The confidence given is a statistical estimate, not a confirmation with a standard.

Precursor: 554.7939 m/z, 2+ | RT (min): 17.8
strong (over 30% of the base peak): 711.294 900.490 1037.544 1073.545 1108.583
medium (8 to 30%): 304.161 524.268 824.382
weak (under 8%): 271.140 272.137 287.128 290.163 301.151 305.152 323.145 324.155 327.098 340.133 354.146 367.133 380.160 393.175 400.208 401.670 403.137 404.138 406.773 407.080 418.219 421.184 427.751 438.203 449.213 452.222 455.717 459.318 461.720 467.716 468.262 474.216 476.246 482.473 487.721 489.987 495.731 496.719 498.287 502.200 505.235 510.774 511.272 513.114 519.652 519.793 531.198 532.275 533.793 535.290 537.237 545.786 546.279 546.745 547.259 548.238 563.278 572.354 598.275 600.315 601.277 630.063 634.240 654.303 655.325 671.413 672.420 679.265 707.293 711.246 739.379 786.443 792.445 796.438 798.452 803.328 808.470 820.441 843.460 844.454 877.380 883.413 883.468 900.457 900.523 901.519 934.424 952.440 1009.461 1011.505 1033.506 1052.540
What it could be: {"AHGGDVVLANR": "99%"}
Mods: none
Share of listed intensity explained: 45%
Species: Caulobacter vibrioides
Observed mass: 1107.573 Da
Residues whose order the peaks leave open: V7-A9, N10-R11
Peak annotations: y2-17 = 272.137; b4 = 323.145; internal-HGGD = 367.133; y10-17^2 = 510.774; y10-17^2 isotope = 511.272; b6 = 537.237; precursor-18^2 = 545.786; precursor-17^2 = 546.279; y5 = 572.354; y6 = 671.413; y7 = 786.443; b9 = 820.441; y8 = 843.460; y9-17 = 883.468; y9 = 900.490; y10 = 1037.544; precursor = 1108.583

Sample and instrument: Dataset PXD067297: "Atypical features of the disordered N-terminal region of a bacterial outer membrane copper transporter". The sample is from Caulobacter vibrioides NA1000. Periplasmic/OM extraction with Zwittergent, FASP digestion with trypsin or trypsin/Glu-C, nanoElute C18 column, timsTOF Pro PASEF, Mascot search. Conditions of this sample: strain: NA1000; medium: PYE. For digestion, trypsin was used. Acquisition instrument: timsTOF Pro.